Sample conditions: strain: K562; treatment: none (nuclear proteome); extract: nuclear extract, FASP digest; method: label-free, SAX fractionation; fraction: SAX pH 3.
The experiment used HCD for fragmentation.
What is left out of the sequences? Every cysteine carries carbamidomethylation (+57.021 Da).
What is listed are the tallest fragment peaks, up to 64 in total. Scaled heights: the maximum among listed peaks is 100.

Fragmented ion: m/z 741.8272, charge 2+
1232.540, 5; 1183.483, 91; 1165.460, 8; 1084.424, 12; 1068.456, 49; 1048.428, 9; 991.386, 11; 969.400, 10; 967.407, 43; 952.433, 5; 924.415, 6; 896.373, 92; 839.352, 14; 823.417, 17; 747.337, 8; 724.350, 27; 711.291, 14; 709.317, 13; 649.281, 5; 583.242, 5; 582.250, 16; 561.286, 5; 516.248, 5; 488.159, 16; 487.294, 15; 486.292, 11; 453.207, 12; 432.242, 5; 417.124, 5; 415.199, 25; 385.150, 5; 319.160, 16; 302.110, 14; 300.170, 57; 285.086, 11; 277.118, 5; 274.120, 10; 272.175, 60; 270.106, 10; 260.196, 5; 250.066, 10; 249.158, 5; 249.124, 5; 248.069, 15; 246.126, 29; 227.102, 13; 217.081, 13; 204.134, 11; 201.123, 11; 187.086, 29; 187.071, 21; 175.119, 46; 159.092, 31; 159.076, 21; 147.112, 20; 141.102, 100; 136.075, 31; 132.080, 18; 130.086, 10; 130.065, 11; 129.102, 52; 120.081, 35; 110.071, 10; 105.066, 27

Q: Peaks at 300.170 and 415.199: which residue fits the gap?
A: For a gap of 115.029, the match is aspartate (D), with residue mass 115.027.

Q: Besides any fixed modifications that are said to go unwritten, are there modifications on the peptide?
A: None.

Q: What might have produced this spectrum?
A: LWDTAGQEEYDR [firm]

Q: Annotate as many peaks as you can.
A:
| m/z | ion |
|---|---|
| 175.12 | y1 |
| 453.21 | y3 |
| 582.25 | y4 |
| 711.29 | y5 |
| 839.35 | y6 |
| 896.37 | y7 |
| 967.41 | y8 |
| 1068.46 | y9 |
| 1183.48 | y10 |
| 300.17 | b2 |
| 415.20 | b3 |
| 516.25 | b4 |
| 583.24 | y10-H2O 2+ |
| 272.18 | a2 |
| 217.08 | internal DT |
| 274.12 | internal WD-CO |
| 302.11 | internal WD |
| 136.08 | imm(Y) |
| 159.09 | imm(W) |

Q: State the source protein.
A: Rho-related GTP-binding protein RhoG (RHOG, P84095), residues 55 to 66.

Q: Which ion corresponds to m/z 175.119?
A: The peak at m/z 175.119 is y1: the last residue (R), charge 1+.